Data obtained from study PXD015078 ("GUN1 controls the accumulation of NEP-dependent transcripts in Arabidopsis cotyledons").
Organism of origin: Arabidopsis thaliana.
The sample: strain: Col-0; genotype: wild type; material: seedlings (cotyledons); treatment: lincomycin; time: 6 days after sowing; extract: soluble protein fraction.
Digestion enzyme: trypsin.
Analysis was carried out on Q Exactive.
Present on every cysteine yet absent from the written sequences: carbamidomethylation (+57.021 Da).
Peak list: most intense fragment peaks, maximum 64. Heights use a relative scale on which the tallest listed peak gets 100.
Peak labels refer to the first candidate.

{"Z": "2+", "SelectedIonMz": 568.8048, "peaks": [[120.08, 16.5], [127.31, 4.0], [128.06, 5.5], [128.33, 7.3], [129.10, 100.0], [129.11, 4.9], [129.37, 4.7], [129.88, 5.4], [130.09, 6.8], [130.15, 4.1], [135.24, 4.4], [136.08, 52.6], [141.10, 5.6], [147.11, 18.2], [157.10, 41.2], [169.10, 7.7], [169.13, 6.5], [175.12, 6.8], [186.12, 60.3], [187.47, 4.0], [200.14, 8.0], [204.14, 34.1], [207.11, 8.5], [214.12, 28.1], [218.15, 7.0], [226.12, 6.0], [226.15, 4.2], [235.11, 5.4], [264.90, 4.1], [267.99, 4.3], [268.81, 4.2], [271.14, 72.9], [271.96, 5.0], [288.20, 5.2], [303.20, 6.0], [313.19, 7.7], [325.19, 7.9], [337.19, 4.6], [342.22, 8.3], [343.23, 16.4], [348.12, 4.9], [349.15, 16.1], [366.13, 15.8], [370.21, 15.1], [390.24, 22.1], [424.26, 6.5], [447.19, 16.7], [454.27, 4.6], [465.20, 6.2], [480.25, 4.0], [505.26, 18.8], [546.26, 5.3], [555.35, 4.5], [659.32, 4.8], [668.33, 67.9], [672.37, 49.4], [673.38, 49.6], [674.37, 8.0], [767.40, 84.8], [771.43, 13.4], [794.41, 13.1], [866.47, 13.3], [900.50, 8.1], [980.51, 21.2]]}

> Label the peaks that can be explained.
147.11: y1 +K
204.14: y2 +G
303.20: y3 +V
390.24: y4 +S
505.26: y5 +D
668.33: y6 +Y
767.40: y7 +V
866.47: y8 +V
980.51: y9 +N
157.10: b2 +GV
271.14: b3 +N
370.21: b4 +V
130.09: y1-17
186.12: y2-18
129.10: a2
342.22: a4
214.12: internal VN
313.19: internal VNV
348.12: internal YDS-18
366.13: internal YDS
136.08: immonium Y

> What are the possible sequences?
GVNVVYDSVGK (0.99)

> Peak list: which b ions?
b2, b3 and b4.

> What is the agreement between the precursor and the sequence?
theoretical_mz=568.8009; error=+6.8 ppm.

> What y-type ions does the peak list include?
y1, y2, y3, y4, y5, y6, y7, y8 and y9.

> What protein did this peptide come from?
Probable quinone oxidoreductase (At5g61510, A0A5S9YGR8), residues 291 to 301 (shared; other genes: 2).